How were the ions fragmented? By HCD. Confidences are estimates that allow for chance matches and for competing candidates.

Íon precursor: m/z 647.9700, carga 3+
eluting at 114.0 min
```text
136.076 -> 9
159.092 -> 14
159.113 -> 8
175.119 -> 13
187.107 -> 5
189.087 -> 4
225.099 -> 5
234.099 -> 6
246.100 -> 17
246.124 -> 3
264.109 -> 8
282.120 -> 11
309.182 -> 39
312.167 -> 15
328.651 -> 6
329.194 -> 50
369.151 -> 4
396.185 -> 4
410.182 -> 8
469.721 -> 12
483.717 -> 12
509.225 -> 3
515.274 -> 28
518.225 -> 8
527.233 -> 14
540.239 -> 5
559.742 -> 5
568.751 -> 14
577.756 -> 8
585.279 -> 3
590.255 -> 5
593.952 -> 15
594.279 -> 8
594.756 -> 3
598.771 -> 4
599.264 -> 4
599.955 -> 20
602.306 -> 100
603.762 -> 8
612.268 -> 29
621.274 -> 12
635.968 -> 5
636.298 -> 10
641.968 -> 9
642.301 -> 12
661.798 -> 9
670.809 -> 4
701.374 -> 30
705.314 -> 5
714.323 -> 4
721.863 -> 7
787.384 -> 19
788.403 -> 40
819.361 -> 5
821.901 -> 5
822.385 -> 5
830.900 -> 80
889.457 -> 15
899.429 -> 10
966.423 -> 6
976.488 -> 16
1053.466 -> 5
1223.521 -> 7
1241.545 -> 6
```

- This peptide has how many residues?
  Residue count: 17.

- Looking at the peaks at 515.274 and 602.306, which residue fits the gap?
  Gap of 87.032 observed, consistent with residue mass 87.032 for serine (S).

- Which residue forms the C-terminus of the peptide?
  Arginine (R)

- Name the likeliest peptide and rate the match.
  GSHSMRYFSTSVSWPGR
Match confidence: highly likely, 90%

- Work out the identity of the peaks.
  imm Y = 136.076, imm W = 159.092, SV-CO internal = 159.113, y1 = 175.119, SV internal = 187.107, ST internal = 189.087, SH internal = 225.099, b3-H2O = 264.109, b3 = 282.120, y3-NH3 = 312.167, b6^2+ = 328.651, y3 = 329.194, b4 = 369.151, b7^2+ = 410.182, b8^2+ = 483.717, y4 = 515.274, b9-H2O^2+ = 518.225, b9^2+ = 527.233, b10-H2O^2+ = 568.751, b10^2+ = 577.756, y5-NH3 = 585.279, y15^3+ = 599.955, y5 = 602.306, b11-H2O^2+ = 612.268, b11^2+ = 621.274, precursor-H2O^3+ = 641.968, precursor-NH3^3+ = 642.301, b12-H2O^2+ = 661.798, b12^2+ = 670.809, y6 = 701.374, b13-H2O^2+ = 705.314, b13^2+ = 714.323, y12^2+ = 721.863, y13^2+ = 787.384, y7 = 788.403, b7 = 819.361, y14-H2O^2+ = 821.901, y14-NH3^2+ = 822.385, y14^2+ = 830.900, y8 = 889.457, y15^2+ = 899.429, b8 = 966.423, y9 = 976.488, b9 = 1053.466, b11-H2O = 1223.521, b11 = 1241.545